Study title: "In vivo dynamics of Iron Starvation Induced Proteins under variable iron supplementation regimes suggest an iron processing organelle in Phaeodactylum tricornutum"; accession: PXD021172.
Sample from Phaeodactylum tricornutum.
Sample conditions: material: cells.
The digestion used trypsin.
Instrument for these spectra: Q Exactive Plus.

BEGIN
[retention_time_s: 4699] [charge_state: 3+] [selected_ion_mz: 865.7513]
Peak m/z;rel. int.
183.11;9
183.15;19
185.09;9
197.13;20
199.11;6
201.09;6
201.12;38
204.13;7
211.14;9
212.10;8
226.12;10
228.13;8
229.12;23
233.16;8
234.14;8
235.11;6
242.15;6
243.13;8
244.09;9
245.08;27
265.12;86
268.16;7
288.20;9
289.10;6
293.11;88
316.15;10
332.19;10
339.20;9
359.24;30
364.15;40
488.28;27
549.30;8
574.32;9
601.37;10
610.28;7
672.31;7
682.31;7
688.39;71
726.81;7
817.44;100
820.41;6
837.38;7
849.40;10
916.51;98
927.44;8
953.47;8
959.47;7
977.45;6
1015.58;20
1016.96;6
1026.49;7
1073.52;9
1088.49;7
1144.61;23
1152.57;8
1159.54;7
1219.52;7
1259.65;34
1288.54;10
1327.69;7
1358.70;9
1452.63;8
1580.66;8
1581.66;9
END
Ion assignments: none made
Hits: unknown
Observed mass: 2594.232 Da